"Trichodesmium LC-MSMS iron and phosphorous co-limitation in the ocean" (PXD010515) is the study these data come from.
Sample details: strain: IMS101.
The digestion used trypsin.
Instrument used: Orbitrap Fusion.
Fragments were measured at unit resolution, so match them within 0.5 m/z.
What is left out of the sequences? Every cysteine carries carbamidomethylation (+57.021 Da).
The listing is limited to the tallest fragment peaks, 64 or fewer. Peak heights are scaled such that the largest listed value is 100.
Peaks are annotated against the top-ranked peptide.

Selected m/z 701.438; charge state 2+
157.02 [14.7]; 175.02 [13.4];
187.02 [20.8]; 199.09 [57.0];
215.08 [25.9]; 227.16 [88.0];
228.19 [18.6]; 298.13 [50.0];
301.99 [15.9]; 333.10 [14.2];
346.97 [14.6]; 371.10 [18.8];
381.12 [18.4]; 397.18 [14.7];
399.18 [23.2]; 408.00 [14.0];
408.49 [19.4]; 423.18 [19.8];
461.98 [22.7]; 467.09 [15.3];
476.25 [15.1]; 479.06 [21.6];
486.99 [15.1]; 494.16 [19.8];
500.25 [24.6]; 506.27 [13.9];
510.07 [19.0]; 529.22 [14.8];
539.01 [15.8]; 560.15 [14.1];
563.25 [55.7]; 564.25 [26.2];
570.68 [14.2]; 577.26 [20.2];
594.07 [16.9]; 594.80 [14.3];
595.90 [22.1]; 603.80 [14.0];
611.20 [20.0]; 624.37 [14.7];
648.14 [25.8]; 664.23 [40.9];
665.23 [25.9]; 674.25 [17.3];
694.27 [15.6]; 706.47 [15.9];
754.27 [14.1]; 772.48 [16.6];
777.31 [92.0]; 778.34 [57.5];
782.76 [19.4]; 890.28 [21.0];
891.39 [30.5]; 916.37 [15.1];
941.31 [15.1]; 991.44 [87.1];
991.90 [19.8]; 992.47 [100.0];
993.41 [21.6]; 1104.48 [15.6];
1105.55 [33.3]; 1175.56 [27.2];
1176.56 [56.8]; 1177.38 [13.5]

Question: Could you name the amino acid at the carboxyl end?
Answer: Arginine, symbol R.

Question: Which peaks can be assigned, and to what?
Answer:
- 175.02: y1
- 476.25: y4
- 563.25: y5
- 664.23: y6
- 777.31: y7
- 890.28: y8
- 991.44: y9
- 1104.48: y10
- 1175.56: y11
- 227.16: b2
- 298.13: b3
- 157.02: y1-H2O
- 494.16: b5-H2O
- 199.09: a2
- 564.25: y5 M+1
- 778.34: y7 M+1

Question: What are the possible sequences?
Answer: LIAITILTSLTSR
Match confidence: high
Runners-up: -

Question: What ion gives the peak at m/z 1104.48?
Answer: m/z 1104.48 is labelled y10, which refers to the last 10 residues (ITILTSLTSR), charge 1+.

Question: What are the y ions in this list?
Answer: y1, y4, y5, y6, y7, y8, y9, y10 and y11.

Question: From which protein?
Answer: Orotidine 5'-phosphate decarboxylase (pyrF, Q119B9), residues 116 to 128.

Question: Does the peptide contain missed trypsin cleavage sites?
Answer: Zero missed sites.